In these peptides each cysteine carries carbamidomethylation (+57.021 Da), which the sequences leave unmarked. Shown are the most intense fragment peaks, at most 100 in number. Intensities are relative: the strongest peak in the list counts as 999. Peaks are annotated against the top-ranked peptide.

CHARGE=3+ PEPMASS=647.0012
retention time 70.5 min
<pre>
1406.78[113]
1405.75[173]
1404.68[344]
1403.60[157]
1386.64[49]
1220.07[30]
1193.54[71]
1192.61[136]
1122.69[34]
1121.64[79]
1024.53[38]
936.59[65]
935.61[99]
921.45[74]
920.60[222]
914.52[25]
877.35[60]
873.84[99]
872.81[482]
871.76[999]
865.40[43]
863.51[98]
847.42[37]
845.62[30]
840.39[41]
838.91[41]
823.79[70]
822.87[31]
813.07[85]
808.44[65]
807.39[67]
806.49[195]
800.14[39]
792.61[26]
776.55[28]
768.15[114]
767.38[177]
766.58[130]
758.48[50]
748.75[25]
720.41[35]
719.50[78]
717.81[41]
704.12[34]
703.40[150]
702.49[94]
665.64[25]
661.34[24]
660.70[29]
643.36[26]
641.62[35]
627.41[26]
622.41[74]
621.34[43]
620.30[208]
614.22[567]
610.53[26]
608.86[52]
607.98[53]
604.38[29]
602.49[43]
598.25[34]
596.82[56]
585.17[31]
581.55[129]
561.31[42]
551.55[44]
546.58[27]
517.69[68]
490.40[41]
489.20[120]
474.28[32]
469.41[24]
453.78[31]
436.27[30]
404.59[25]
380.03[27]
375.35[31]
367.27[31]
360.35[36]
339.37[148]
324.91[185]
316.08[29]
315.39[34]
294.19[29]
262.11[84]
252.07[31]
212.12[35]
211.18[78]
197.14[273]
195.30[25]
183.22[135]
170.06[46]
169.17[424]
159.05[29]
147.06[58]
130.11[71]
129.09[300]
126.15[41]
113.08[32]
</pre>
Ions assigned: y2 +DK at 262.11 | y3 +L at 375.35 | y4 +N at 489.20 | y5 +M at 620.30 | y7 +SV at 806.49 | y8 +E at 935.61 | y10 +GE at 1121.64 | y10++ at 561.31 | y11 +A at 1192.61 | y11++ at 596.82 | y13 +PN(deam) at 1404.68 | y16++ +PIK at 871.76 | y17++ +P at 920.60 | y17+++ at 614.22 | b2 +VP at 197.14 | b3 +P at 294.19 | y1-H2O at 129.09 | y6-NH3 at 702.49 | y13-H2O at 1386.64 | a2 at 169.17 | y5 13C at 621.34 | y7 13C at 807.39 | y8 13C at 936.59 | y10 13C at 1122.69 | y11 13C at 1193.54 | y13 13C at 1405.75
Top hit: VPPIKPN(deam)AGEESVMNLDK (85%) / anything else (15%)
Precursor mass error: +2.5 ppm
From protein: Succinate dehydrogenase [ubiquinone] flavoprotein subunit, mitochondrial (SDHA, P31040)
Location: 481-498

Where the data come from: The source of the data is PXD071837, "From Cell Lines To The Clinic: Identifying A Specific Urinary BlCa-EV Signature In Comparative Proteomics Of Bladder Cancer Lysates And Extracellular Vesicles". The sample analysed here came from Homo sapiens. Proteins were cut into peptides with trypsin. Note that the data were acquired on Orbitrap Eclipse with HCD fragmentation. Fragment tolerance: 0.5 m/z.